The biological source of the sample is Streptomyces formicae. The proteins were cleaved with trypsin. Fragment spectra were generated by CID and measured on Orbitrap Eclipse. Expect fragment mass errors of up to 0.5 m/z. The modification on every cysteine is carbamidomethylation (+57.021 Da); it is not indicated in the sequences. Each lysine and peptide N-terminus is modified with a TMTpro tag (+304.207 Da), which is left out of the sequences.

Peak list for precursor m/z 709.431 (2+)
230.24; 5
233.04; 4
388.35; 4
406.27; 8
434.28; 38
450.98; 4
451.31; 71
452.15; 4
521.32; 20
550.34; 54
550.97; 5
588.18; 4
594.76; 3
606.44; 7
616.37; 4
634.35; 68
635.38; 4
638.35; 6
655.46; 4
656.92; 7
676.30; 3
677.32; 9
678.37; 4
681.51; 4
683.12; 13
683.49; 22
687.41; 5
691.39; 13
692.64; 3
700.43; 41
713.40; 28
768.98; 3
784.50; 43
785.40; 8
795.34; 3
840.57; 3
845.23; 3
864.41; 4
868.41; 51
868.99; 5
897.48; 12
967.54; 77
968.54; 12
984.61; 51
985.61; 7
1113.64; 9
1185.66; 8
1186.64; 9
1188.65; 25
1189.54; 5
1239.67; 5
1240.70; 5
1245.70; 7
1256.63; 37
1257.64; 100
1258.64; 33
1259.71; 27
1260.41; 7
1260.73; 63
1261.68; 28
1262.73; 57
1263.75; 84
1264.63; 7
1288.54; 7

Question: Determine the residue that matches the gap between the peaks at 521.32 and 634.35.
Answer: The gap is 113.03, which matches leucine or isoleucine (L/I), residue mass 113.08.

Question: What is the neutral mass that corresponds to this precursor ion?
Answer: M = (m/z − 1.00728) × 2 = 1416.847 Da.

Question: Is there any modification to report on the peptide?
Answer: The answer is no.

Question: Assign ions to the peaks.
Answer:
- 451.31: y1+ +K
- 550.34: y2+ +V
- 713.40: y3+ +Y
- 784.50: y4+ +A
- 897.48: y5+ +L
- 984.61: y6+ +S
- 434.28: b1+ +E
- 521.32: b2+ +S
- 634.35: b3+ +L
- 868.41: b5+ +AY
- 967.54: b6+ +V
- 616.37: b3-H2O+
- 687.41: b4-H2O+
- 406.27: a1+
- 606.44: a3+
- 677.32: a4+
- 700.43: precursor-H2O++
- 452.15: y1+ isotope
- 635.38: b3+ isotope
- 785.40: y4+ isotope
- 968.54: b6+ isotope
- 985.61: y6+ isotope

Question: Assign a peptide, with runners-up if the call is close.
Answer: {"ESLAYVK": "99%"}

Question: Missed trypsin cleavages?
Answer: No missed cleavages.

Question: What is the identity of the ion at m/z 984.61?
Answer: m/z: 984.61 | Ion: y6+ | Description: the last 6 residues (SLAYVK), charge 1+